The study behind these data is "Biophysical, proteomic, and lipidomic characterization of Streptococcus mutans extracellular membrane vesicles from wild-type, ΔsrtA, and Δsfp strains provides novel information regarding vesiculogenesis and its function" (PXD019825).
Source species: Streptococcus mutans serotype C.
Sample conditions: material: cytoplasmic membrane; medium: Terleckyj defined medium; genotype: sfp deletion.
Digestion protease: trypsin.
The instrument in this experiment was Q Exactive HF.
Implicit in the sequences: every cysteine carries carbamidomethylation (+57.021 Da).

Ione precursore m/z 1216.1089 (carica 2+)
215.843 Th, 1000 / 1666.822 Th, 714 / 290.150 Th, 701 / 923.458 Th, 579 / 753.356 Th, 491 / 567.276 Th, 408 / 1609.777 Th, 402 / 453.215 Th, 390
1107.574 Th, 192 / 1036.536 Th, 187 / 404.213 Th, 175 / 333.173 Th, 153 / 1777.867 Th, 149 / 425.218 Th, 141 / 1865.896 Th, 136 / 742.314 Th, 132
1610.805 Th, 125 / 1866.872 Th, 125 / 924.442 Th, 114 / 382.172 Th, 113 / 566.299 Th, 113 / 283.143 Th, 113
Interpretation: AAFYLAQGPYNQALGLWYAGEK
Probability correct: 99%
Competing matches: none found
Formula: C116H163N27O31 | Calculated monoisotopic mass: 2430.2008 Da | Explained intensity: 78% | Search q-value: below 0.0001 | Neutral mass: 2430.203 Da | Order taken from the database: A1-F3, A6-Q7, P9-Q12, G15-L16, G20-K22
Peak annotations: [(333.173, "y3 +GEK"), (404.213, "y4 +A"), (567.276, "y5 +Y"), (753.356, "y6 +W"), (923.458, "y8 +GL"), (1036.536, "y9 +L"), (1107.574, "y10 +A"), (1609.777, "y14"), (1666.822, "y15 +G"), (1865.896, "y17 +AQ"), (290.150, "b3 +AAF"), (453.215, "b4 +Y"), (566.299, "b5 +L"), (1777.867, "y16-NH3"), (924.442, "y17-H2O^2"), (425.218, "a4"), (382.172, "internal-AFY")]